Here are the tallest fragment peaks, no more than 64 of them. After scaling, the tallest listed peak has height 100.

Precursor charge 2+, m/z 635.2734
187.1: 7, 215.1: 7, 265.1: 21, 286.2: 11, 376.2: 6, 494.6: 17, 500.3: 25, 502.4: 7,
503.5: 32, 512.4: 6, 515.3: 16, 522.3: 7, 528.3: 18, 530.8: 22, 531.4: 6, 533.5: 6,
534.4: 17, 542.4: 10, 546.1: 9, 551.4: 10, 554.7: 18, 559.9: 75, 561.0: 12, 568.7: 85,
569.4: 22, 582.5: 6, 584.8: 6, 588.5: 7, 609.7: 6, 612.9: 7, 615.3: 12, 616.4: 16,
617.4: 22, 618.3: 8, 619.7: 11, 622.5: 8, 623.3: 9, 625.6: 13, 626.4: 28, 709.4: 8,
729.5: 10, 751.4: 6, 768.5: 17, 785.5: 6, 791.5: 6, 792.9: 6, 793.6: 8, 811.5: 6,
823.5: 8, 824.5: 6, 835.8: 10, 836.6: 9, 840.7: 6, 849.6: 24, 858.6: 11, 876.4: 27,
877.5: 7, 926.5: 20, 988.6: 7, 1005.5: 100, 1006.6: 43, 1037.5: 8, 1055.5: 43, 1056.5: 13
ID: TLEDRNFEMD (prob. 0.99)
Mass error: -1.6 ppm | Explained intensity: 49% | Neutral mass: 1268.532 Da | Specificity: one end was not made by the enzyme | Stretches of unproven order: none
Annotated peaks:
265.1 y2
811.5 y6
926.5 y7
1055.5 y8
528.3 y8^2+
584.8 y9^2+
215.1 b2
615.3 b5
729.5 b6
876.4 b7
1005.5 b8
503.5 b8^2+
568.7 b9^2+
376.2 y3-18
1037.5 y8-18
858.6 b7-18
988.6 b8-17
187.1 a2
626.4 precursor-18^2+
877.5 b7 iso1
1006.6 b8 iso1
1056.5 y8 iso1

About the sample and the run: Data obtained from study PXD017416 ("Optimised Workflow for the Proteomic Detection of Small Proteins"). Sample from Bacillus subtilis subsp. subtilis str. 168. Proteolysis was carried out with trypsin. Which fragmentation method? CID. Low-resolution MS/MS; allow 0.5 m/z on fragment masses.